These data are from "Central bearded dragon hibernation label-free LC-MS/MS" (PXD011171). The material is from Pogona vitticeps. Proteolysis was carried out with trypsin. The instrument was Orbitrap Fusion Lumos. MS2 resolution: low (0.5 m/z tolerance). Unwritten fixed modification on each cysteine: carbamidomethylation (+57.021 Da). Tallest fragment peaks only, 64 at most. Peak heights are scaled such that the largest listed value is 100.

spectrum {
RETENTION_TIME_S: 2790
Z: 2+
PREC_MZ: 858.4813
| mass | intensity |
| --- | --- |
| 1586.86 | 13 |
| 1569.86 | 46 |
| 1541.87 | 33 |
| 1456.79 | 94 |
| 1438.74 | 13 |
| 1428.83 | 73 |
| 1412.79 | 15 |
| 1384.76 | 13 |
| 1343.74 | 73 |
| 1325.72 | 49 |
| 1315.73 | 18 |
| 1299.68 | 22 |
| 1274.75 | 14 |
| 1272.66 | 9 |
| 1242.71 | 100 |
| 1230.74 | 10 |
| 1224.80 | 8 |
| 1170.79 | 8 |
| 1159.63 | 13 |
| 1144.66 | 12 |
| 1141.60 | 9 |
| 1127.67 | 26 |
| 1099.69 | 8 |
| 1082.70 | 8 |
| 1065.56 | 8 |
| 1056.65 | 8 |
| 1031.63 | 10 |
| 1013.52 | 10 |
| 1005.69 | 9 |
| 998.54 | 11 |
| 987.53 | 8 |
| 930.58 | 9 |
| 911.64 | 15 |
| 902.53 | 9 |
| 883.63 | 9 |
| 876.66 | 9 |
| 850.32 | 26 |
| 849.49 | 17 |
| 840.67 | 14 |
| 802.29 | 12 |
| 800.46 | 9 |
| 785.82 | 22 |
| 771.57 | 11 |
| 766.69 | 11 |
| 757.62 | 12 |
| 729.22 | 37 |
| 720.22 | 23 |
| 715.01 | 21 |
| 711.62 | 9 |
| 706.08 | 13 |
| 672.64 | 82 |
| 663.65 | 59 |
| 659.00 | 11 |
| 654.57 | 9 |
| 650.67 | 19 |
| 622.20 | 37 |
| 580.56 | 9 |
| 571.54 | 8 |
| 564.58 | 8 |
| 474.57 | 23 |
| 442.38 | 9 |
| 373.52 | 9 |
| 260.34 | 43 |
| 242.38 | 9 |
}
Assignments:
260.34 y2 +LK
876.66 y8
1005.69 y9 +E
1274.75 y11 +LR
766.69 y13++ +KE
802.29 y14++ +A
442.38 b4
711.62 b6 +LR
840.67 b7 +E
911.64 b8 +A
998.54 b9 +S
1127.67 b10 +E
564.58 b10++
1242.71 b11 +D
622.20 b11++
1343.74 b12 +T
672.64 b12++
1456.79 b13 +I
729.22 b13++
1569.86 b14 +L
987.53 y9-H2O
1144.66 y10-NH3
757.62 y13-H2O++
1325.72 b12-H2O
1438.74 b13-H2O
883.63 a8
1099.69 a10
1315.73 a12
849.49 precursor-H2O++
Interpretation: IAKELREASEDTILK
Conf.: 99%
Formula: C74H130N20O26
Calculated mass: 1714.9465 Da
Precursor mass error: +0.9 ppm
Cleavages seen: 12 of 14
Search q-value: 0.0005
Taxon: Pogona vitticeps